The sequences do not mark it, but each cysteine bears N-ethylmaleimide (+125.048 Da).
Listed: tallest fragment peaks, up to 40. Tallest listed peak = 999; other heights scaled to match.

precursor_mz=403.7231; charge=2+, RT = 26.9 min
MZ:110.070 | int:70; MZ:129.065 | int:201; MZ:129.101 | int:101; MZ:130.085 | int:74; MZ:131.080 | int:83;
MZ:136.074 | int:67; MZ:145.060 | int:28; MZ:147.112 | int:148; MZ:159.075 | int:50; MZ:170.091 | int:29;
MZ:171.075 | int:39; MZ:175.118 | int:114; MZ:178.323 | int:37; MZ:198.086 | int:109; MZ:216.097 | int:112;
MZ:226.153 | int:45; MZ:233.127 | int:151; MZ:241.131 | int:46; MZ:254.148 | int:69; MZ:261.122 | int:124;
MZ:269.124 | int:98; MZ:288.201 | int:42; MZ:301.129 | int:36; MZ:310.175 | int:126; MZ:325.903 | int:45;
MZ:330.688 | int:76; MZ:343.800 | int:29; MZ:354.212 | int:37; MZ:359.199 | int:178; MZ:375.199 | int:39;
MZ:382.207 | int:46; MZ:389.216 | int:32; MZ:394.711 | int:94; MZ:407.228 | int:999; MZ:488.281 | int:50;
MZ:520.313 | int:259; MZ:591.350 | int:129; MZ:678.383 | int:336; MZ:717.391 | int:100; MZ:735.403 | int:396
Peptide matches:
  AGSALPYK 0.99
Chemical formula: C37H59N9O11
Explained intensity: 83%
Cleavages seen: 7 of 7
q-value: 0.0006
Neutral mass: 805.432 Da
Peptide ends: one end was not made by the enzyme
Order not shown by the fragments: none
Interpreted peaks:
MZ:110.070 | int:70 | id:unassigned; MZ:129.065 | int:201 | id:b2; MZ:129.101 | int:101 | id:y1-18; MZ:130.085 | int:74 | id:y1-17; MZ:131.080 | int:83 | id:internal SA-28;
MZ:136.074 | int:67 | id:Y immonium; MZ:145.060 | int:28 | id:internal GS; MZ:147.112 | int:148 | id:y1; MZ:159.075 | int:50 | id:internal SA; MZ:170.091 | int:29 | id:unassigned;
MZ:171.075 | int:39 | id:unassigned; MZ:175.118 | int:114 | id:unassigned; MZ:178.323 | int:37 | id:unassigned; MZ:198.086 | int:109 | id:b3-18; MZ:216.097 | int:112 | id:b3;
MZ:226.153 | int:45 | id:unassigned; MZ:233.127 | int:151 | id:internal PY-28; MZ:241.131 | int:46 | id:unassigned; MZ:254.148 | int:69 | id:unassigned; MZ:261.122 | int:124 | id:internal PY;
MZ:269.124 | int:98 | id:b4-18; MZ:288.201 | int:42 | id:unassigned; MZ:301.129 | int:36 | id:unassigned; MZ:310.175 | int:126 | id:y2; MZ:325.903 | int:45 | id:unassigned;
MZ:330.688 | int:76 | id:y6-18(2+); MZ:343.800 | int:29 | id:unassigned; MZ:354.212 | int:37 | id:unassigned; MZ:359.199 | int:178 | id:y7-18(2+); MZ:375.199 | int:39 | id:unassigned;
MZ:382.207 | int:46 | id:b5-18; MZ:389.216 | int:32 | id:y3-18; MZ:394.711 | int:94 | id:unassigned; MZ:407.228 | int:999 | id:y3; MZ:488.281 | int:50 | id:unassigned;
MZ:520.313 | int:259 | id:y4; MZ:591.350 | int:129 | id:y5; MZ:678.383 | int:336 | id:y6; MZ:717.391 | int:100 | id:y7-18; MZ:735.403 | int:396 | id:y7

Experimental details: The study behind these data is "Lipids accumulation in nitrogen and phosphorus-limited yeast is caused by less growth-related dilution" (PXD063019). The study covers Yarrowia lipolytica and Rhodotorula toruloides. The sample: strain: IFO0880; material: cells; method: label-free data-dependent acquisition, Orbitrap Fusion Lumos. For digestion, trypsin was used. Fragmentation = HCD.